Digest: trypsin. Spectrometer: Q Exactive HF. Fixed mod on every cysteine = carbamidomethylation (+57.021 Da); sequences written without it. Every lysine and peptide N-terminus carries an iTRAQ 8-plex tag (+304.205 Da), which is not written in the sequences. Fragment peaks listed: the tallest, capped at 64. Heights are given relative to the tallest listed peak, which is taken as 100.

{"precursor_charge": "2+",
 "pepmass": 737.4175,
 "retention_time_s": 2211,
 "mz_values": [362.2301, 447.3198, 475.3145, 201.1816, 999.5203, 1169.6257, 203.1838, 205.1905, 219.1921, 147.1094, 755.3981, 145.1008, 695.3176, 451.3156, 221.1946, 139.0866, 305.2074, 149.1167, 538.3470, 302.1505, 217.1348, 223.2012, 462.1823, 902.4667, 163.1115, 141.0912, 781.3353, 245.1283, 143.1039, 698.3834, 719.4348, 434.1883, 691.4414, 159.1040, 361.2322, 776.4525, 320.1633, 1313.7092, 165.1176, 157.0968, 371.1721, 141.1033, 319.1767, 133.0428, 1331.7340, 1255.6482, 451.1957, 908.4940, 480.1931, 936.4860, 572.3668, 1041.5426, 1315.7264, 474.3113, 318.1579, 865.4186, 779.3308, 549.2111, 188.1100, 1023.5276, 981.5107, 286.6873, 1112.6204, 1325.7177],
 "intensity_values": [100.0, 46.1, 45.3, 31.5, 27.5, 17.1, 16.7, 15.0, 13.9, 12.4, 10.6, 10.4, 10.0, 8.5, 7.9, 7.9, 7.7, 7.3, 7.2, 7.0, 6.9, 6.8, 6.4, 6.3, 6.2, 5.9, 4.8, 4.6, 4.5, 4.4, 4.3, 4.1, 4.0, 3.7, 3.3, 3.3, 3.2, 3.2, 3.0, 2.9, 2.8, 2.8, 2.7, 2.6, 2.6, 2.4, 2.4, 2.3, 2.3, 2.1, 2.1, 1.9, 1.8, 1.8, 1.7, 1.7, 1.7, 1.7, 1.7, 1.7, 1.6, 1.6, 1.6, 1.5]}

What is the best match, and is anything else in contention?
GLPFGCSK - high

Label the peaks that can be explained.
y1 (451.32) | y2 (538.35) | y3 (698.38) | y4 (755.40) | y5 (902.47) | y6 (999.52) | b1 (362.23) | b2 (475.31) | b3 (572.37) | b4 (719.43) | b5 (776.45) | b6 (936.49) | b7 (1023.53) | y6-18 (981.51) | a2 (447.32) | a4 (691.44) | a6 (908.49) | PF internal (245.13) | PFG internal (302.15) | PFGCS internal (549.21) | immonium C(cam) (133.04)

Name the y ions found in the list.
y1, y2, y3, y4, y5 and y6.

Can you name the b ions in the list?
b1, b2, b3, b4, b5, b6 and b7.

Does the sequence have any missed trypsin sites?
It has none.